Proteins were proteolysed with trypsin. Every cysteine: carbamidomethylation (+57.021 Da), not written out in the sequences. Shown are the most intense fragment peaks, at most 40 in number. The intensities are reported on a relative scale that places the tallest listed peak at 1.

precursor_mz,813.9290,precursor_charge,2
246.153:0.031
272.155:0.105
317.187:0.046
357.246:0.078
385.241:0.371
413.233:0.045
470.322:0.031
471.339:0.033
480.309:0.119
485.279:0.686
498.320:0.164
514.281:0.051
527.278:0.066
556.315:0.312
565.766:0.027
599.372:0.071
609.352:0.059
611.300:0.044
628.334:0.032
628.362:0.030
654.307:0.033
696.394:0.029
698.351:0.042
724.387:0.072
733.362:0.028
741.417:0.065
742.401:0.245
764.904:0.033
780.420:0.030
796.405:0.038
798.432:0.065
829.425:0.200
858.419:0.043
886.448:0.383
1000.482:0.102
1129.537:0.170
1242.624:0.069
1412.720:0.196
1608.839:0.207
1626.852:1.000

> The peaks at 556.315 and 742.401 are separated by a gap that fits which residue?
Measured gap 186.086 versus residue mass 186.079: a match to tryptophan (W).

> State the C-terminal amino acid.
Arginine, symbol R.

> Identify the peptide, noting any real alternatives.
  TIGLIENGSWAPAAAR, high, 99%

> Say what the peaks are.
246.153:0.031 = y(2)
272.155:0.105 = b(3)
317.187:0.046 = y(3)
357.246:0.078 = a(4)
385.241:0.371 = b(4)
413.233:0.045 = n/a
470.322:0.031 = n/a
471.339:0.033 = n/a
480.309:0.119 = b(5)-18
485.279:0.686 = y(5)
498.320:0.164 = b(5)
514.281:0.051 = n/a
527.278:0.066 = n/a
556.315:0.312 = y(6)
565.766:0.027 = n/a
599.372:0.071 = n/a
609.352:0.059 = b(6)-18
611.300:0.044 = n/a
628.334:0.032 = n/a
628.362:0.030 = n/a
654.307:0.033 = n/a
696.394:0.029 = n/a
698.351:0.042 = y(14)-17^2
724.387:0.072 = b(7)-17
733.362:0.028 = n/a
741.417:0.065 = b(7)
742.401:0.245 = y(7)
764.904:0.033 = n/a
780.420:0.030 = b(8)-18
796.405:0.038 = n/a
798.432:0.065 = b(8)
829.425:0.200 = y(8)
858.419:0.043 = n/a
886.448:0.383 = y(9)
1000.482:0.102 = y(10)
1129.537:0.170 = y(11)
1242.624:0.069 = y(12)
1412.720:0.196 = y(14)
1608.839:0.207 = n/a
1626.852:1.000 = p

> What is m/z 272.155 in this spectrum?
The peak at m/z 272.155 is b(3): the first 3 residues (TIG), charge 1+.